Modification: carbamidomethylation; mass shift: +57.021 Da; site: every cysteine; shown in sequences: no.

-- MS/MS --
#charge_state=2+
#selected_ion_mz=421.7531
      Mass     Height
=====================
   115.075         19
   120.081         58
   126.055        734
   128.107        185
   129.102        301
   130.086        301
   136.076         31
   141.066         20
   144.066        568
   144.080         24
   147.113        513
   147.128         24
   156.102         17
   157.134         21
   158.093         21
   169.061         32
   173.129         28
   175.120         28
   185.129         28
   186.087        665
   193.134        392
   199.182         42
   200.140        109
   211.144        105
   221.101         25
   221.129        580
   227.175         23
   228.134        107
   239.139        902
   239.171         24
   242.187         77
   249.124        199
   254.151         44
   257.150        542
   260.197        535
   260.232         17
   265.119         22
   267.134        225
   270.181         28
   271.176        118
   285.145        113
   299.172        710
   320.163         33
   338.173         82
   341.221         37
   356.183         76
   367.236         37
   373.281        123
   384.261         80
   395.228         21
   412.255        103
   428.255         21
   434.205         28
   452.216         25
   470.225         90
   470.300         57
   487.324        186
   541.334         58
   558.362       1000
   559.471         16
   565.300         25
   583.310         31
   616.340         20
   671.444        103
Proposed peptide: (+42.01)-ELANILK
How sure: leaning
Other possibilities: nothing close
Fragment matches:
ion	m/z
y5	558.362
internal-LAN	299.172
internal-AN	186.087
a1	144.066
a2	257.150
y2	260.197
y1	147.113
y1-H2O	129.102
y1-NH3	130.086
b2-H2O	267.134
y4	487.324
y3	373.281
b2	285.145
internal-NI-CO	200.140
internal-NI	228.134
y6	671.444
internal-LANI	412.255
b4	470.225
b3-H2O	338.173
y2-H2O	242.187
b3	356.183
y5-NH3	541.334
y4-NH3	470.300
internal-IL-CO	199.182
internal-NIL	341.221
b5	583.310
internal-LA	185.129
b4-H2O	452.216
b5-H2O	565.300
internal-IL	227.175
internal-AN-CO	158.093
internal-LA-CO	157.134

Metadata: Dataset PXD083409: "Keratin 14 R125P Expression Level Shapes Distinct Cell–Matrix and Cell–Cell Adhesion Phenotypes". Species sampled: Homo sapiens. Conditions of this sample: material: integrin adhesion complexes from keratinocytes; time: 72 h culture; extract: DTBP-crosslinked integrin adhesion complex isolation, in-gel trypsin digestion. For digestion, trypsin was used. Analysis was carried out on Q Exactive HF.